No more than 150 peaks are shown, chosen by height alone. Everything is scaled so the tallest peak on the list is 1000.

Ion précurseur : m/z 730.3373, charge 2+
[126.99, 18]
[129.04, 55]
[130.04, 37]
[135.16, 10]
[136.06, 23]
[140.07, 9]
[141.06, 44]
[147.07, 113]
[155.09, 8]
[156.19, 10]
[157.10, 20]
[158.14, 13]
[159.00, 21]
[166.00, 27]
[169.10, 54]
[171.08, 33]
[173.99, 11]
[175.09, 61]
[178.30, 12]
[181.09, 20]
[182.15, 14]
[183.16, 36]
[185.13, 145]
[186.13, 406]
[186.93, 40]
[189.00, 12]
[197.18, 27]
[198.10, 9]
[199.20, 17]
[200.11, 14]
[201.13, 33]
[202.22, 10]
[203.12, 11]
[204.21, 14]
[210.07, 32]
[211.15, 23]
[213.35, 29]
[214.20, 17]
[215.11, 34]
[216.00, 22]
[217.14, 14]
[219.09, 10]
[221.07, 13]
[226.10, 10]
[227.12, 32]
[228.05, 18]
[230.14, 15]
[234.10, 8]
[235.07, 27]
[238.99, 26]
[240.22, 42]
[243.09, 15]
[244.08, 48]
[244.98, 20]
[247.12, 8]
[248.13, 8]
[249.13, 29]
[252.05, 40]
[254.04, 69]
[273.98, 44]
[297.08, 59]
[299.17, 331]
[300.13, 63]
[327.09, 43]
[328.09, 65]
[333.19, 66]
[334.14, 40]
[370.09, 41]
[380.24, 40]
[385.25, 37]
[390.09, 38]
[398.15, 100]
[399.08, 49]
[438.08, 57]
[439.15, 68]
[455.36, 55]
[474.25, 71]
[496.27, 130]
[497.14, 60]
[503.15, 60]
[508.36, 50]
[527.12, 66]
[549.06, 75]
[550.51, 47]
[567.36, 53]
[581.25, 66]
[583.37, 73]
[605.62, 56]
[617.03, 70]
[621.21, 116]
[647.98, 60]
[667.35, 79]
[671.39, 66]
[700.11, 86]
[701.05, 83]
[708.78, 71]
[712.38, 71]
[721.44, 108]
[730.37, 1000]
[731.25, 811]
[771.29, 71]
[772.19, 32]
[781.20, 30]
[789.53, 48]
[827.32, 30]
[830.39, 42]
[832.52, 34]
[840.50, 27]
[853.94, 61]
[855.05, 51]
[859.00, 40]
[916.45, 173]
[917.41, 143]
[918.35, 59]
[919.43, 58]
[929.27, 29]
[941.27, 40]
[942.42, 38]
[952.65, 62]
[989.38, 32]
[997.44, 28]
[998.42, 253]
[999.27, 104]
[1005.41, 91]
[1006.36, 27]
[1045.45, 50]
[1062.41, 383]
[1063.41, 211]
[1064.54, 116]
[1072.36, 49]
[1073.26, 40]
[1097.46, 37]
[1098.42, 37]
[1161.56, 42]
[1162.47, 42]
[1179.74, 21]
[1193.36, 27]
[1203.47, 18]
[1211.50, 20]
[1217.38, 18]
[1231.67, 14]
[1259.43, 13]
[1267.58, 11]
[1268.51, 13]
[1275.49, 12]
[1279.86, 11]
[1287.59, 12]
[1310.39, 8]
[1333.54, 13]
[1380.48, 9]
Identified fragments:
mz,ion
147.07,y1 +K
333.19,y2 +W
496.27,y3 +Y
771.29,y5 +FQ
918.35,y6 +M(ox)
1005.41,y7 +S
1062.41,y8 +G
1161.56,y9 +V
581.25,y9^2+
1275.49,y10 +N
185.13,b2 +(ac)-AA
299.17,b3 +N
398.15,b4 +V
129.04,y1-H2O
1045.45,y8-NH3
380.24,b4-H2O
438.08,b5-NH3
157.10,a2
370.09,a4
721.44,p-H2O^2+
136.06,Imm-Y
159.00,Imm-W
772.19,y5 iso1
1006.36,y7 iso1
1063.41,y8 iso1
Top candidate: (ac)-AANVGSM(ox)FQYWK (near certain)
Formula: C67H94N16O19S

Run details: This one is from Homo sapiens. Sample conditions: treatment: Myc-Trap pull-down (bait ONECUT2-myc); extract: Myc-Trap immunoprecipitate, in-gel tryptic digest. Proteins were digested with trypsin. Data were collected on Orbitrap Fusion Lumos. Fragments were measured at unit resolution, so match them within 0.5 m/z.